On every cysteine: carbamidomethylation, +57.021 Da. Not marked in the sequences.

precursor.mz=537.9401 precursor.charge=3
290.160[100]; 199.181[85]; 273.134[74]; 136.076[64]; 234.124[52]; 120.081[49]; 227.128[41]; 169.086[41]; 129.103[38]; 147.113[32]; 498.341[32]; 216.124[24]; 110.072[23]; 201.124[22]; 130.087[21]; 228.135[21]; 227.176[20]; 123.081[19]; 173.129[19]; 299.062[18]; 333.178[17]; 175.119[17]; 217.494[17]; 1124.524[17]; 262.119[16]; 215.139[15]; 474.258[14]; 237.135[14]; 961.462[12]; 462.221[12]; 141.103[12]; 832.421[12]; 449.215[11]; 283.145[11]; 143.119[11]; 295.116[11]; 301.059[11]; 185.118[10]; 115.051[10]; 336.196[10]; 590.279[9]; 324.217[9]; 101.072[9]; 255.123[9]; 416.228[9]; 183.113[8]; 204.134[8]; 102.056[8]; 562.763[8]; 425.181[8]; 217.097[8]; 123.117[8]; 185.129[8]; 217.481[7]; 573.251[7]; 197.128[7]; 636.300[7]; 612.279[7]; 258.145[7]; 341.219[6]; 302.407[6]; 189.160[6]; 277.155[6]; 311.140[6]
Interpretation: LLNFYEK(gg)QEGEK (confident, 99%)
Mods: a diglycine remnant of ubiquitin on K7 | Monoisotopic mass: 1610.7940 Da | Precursor error: +2.7 ppm | Explained intensity: 36% | Observed mass: 1610.798 Da | Order taken from the database: G10-E11
Peak annotations: Q immonium = 101.072; E immonium = 102.056; F immonium = 120.081; y1-H2O = 129.103; y1-NH3 = 130.087; Y immonium = 136.076; y1 = 147.113; a2 = 199.181; b2 = 227.176; y2-H2O = 258.145; y3 = 333.178; b3 = 341.219; int NFY = 425.181; y4 = 462.221; y8++ = 562.763; y5-NH3 = 573.251; y5 = 590.279; y9++ = 636.300; y6 = 832.421; y7 = 961.462; y8 = 1124.524

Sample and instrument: Sample from Homo sapiens. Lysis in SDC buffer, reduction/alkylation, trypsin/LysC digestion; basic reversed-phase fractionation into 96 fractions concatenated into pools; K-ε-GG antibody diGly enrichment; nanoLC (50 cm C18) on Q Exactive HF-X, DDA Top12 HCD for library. Sample details: strain: U2OS; material: cells; treatment: MG132 (proteasome inhibitor); dose: 10 µM; time: 4 h; medium: DMEM with 10% fetal bovine serum; extract: diGly (K-ε-GG) antibody enrichment; fraction: pool P1. Protein digestion was performed with trypsin. The peptide ions were fragmented by HCD.